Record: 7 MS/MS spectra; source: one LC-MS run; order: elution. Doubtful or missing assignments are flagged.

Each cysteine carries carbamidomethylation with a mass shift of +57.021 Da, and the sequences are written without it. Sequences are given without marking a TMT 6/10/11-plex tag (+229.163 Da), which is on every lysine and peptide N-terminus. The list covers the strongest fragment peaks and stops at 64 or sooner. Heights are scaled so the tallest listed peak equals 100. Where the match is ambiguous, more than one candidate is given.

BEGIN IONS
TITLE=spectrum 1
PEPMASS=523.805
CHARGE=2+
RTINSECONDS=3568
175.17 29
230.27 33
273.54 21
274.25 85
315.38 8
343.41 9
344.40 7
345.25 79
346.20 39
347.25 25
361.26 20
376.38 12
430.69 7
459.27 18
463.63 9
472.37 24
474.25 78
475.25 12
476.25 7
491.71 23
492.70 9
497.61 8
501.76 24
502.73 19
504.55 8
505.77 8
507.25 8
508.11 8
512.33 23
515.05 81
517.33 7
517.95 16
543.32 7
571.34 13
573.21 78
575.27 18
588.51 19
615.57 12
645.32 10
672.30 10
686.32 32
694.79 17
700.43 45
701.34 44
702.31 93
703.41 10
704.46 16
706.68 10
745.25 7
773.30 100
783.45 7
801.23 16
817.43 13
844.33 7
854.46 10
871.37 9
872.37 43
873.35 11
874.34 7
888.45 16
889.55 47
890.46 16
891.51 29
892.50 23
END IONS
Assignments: 175.17 (y1 +R), 347.25 (y3 +TA), 575.27 (y5 +VE), 704.46 (y6 +E), 343.41 (b1 +I), 472.37 (b2 +E), 571.34 (b3 +V), 700.43 (b4 +E), 459.27 (y4-NH3), 783.45 (b5-H2O), 854.46 (b6-H2O), 315.38 (a1), 543.32 (a3), 515.05 (p-H2O++)
Candidate sequences:
1. IEVETAR, good
Modified residues: only the fixed ones; Theoretical neutral mass: 1045.5971 Da

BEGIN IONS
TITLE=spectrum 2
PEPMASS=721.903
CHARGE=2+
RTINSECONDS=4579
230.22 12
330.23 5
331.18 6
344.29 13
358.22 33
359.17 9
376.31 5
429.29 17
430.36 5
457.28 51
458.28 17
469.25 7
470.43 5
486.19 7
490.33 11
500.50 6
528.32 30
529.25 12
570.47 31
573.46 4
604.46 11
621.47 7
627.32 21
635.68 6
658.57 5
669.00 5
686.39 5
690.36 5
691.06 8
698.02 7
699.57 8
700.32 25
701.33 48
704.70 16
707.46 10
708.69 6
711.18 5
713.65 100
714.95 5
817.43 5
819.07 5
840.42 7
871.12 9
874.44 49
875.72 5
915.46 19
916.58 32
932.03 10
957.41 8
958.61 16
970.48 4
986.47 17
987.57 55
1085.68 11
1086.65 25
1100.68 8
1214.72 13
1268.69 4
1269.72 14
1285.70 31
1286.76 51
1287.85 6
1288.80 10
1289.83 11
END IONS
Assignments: 486.19 (y4), 573.46 (y5 +S), 915.46 (y8 +PNM), 986.47 (y9 +A), 1085.68 (y10 +V), 358.22 (b1 +Q), 457.28 (b2 +V), 528.32 (b3 +A), 957.41 (b7), 1268.69 (b10 +PTL), 469.25 (y4-NH3), 686.39 (y6-H2O), 330.23 (a1), 429.29 (a2), 359.17 (b1 isotope), 458.28 (b2 isotope), 529.25 (b3 isotope)
Candidate sequences:
1. QVAPNMSPTLR, good
Modified residues: only the fixed ones; Theoretical neutral mass: 1441.7914 Da

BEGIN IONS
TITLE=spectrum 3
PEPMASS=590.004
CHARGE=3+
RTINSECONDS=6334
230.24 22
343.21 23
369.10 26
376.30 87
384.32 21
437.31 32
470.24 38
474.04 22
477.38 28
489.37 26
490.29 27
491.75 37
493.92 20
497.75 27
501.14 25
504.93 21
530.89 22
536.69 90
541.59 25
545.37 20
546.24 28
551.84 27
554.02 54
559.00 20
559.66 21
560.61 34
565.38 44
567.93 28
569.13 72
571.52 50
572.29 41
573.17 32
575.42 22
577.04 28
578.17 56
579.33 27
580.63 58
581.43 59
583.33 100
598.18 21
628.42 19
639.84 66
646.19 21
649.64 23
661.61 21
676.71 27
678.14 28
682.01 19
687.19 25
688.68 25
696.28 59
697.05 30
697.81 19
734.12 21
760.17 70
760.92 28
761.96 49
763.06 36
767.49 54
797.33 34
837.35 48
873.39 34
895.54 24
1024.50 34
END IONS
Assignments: 369.10 (y3 +HGR), 470.24 (y4 +T), 583.33 (y5 +I), 696.28 (y6 +L), 767.49 (y7 +A), 384.32 (y7++), 895.54 (y8 +Q), 504.93 (y9++ +L), 646.19 (b4), 873.39 (b6 +NL), 501.14 (b7++ +Q), 536.69 (b8++ +A), 797.33 (b13++), 760.17 (b5 or b12-H2O++)
Candidate sequences:
1. ESLSNLQALITHGR, firm
Modified residues: only the fixed ones; Theoretical neutral mass: 1766.9842 Da

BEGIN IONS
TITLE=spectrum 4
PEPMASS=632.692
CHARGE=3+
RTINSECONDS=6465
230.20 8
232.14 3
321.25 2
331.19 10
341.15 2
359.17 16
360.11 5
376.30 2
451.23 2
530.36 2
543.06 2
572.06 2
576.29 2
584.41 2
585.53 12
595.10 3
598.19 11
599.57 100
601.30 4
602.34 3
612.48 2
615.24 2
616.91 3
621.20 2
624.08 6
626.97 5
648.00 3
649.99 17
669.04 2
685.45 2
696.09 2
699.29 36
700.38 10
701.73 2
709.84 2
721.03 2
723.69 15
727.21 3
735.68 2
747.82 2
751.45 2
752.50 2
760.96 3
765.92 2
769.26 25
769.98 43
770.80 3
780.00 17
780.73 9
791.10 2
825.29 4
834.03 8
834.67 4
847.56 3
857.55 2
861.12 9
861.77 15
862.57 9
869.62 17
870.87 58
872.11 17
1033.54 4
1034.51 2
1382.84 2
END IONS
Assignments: 451.23 (y3 +LYR), 598.19 (y4 +F), 727.21 (y5 +E), 543.06 (y6++ +K), 599.57 (y7++ +L), 685.45 (y9++ +GD), 721.03 (y10++ +A), 769.26 (y11++ +P), 359.17 (b1 +E), 584.41 (b4 +PAG), 699.29 (b5 +D), 585.53 (b7++ +LK), 649.99 (b8++ +E), 723.69 (b9++ +F), 780.00 (b10++ +L), 861.77 (b11++ +Y), 321.25 (y2-NH3), 648.00 (y8-H2O++), 331.19 (a1), 626.97 (p-H2O+++), 360.11 (b1 isotope), 700.38 (b5 isotope)
Candidate sequences:
1. EPAGDLKEFLYR, firm
Modified residues: only the fixed ones; Theoretical neutral mass: 1895.0558 Da

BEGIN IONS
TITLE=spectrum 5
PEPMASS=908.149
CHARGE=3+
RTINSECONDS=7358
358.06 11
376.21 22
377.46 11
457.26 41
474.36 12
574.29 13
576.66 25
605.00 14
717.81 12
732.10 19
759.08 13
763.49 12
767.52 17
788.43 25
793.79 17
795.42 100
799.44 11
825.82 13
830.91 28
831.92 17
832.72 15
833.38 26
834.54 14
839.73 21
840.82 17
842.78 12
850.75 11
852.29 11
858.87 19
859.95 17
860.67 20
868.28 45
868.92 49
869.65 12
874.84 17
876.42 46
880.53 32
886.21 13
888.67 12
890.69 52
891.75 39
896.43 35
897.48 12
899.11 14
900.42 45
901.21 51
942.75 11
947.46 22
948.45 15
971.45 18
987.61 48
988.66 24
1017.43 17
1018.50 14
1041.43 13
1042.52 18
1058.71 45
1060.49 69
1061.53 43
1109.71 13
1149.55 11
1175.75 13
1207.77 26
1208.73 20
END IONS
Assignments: 376.21 (y1 +K), 900.42 (y6), 987.61 (y7 +S), 1058.71 (y8 +A), 888.67 (y15++), 947.46 (b7), 1060.49 (b8 +I), 1207.77 (b9 +F), 868.92 (b15++), 1017.43 (b18++ +SPL), 1109.71 (b20++ +NA), 1042.52 (b8-H2O), 948.45 (b7 isotope), 988.66 (y7 isotope), 1061.53 (b8 isotope), 1208.73 (b9 isotope)
Candidate sequences:
1. TSDSDVLIFGSGQQASPLNAEK, good
Modified residues: only the fixed ones; Theoretical neutral mass: 2721.4227 Da

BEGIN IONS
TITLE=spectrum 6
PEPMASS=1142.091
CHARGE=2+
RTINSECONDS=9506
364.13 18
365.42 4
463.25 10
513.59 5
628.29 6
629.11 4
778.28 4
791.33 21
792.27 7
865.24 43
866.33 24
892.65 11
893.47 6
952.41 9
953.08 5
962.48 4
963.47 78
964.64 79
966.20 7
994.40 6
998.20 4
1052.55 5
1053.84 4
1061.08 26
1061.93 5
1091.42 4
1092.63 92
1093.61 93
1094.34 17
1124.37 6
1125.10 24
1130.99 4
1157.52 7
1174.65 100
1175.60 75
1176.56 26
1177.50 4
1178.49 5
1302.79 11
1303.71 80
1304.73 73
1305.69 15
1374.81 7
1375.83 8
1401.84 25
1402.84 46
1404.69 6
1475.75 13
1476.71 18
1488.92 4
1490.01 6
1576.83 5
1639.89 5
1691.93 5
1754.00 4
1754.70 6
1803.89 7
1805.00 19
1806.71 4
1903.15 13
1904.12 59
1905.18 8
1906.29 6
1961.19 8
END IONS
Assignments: none
Candidate sequences: unknown

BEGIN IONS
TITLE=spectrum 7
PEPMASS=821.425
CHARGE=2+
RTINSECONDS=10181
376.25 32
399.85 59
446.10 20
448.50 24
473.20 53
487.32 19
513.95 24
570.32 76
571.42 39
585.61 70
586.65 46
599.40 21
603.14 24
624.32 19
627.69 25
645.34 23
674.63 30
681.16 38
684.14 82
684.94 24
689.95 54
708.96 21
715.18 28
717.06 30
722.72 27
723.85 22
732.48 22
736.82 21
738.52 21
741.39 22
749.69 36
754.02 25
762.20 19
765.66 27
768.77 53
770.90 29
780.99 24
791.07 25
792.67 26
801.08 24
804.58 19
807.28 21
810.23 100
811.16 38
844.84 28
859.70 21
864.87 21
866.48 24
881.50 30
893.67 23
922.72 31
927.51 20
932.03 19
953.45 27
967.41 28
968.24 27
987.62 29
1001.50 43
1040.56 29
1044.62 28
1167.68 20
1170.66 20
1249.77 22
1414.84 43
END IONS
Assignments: none
Candidate sequences: no peptide assigned

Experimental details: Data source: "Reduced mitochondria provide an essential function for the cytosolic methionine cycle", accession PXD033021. The material is from Paratrimastix pyriformis. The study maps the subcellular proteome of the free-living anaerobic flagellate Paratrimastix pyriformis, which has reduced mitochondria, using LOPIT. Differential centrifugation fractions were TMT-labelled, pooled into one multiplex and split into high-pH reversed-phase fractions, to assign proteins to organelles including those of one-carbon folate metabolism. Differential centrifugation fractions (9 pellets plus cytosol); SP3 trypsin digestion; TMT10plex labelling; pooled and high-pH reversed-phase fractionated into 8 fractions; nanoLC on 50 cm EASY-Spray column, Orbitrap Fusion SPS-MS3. Recorded for this sample: material: cells; tmt channels: differential centrifugation subcellular fractions (LOPIT). The proteins were cleaved with trypsin. Note that the data were acquired on Orbitrap Fusion with CID fragmentation. Fragment masses are of low resolution, good to about 0.5 m/z.